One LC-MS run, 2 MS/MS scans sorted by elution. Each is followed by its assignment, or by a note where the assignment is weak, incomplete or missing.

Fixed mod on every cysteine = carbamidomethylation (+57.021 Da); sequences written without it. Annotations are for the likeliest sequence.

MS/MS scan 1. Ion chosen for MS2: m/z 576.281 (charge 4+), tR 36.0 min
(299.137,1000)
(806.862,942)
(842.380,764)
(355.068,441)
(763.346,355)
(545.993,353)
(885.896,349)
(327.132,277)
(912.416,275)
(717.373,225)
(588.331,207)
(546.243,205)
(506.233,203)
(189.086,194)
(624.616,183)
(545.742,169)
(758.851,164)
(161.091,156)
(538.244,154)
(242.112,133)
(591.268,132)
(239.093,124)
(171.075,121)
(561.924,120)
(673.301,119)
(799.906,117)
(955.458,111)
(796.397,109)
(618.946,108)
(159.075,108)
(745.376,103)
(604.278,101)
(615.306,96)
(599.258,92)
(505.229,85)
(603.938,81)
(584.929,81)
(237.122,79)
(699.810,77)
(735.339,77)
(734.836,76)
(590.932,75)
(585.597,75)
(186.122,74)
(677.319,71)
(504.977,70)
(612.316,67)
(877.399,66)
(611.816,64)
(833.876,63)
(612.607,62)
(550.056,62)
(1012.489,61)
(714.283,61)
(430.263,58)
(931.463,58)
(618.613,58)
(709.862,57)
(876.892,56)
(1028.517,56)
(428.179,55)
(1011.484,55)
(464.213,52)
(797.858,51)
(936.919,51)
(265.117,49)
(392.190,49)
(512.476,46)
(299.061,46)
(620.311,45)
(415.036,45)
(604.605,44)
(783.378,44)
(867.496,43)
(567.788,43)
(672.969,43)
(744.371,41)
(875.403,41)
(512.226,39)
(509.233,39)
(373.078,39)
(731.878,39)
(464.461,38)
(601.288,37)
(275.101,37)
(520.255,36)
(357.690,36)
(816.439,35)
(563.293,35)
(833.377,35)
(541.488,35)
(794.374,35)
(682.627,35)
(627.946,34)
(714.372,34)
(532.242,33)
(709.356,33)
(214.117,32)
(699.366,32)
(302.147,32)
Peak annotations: -
Proposed peptides: unknown

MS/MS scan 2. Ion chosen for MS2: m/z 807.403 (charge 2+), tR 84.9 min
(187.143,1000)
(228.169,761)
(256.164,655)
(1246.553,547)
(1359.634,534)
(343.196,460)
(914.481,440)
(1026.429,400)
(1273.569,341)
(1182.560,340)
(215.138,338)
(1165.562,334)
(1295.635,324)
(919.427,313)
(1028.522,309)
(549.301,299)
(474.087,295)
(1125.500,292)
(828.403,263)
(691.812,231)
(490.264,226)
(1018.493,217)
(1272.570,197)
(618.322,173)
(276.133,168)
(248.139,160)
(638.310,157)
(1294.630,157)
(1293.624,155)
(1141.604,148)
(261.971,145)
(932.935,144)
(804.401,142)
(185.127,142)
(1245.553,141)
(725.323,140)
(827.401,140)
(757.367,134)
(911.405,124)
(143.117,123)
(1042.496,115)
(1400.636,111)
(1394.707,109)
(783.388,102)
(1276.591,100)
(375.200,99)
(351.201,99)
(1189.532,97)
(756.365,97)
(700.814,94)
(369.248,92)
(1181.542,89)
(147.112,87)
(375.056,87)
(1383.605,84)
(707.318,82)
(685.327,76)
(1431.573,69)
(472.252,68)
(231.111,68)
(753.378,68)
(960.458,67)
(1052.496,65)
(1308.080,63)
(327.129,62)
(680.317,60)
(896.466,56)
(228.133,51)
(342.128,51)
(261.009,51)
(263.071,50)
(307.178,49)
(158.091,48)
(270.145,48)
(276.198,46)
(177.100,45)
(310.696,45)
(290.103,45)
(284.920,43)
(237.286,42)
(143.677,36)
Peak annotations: -
Proposed peptides: no confident match

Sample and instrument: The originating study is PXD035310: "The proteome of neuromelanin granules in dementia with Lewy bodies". This one is from Homo sapiens. Peptides were produced with trypsin as the protease. Instrument: Orbitrap Fusion Lumos (fragmentation by HCD).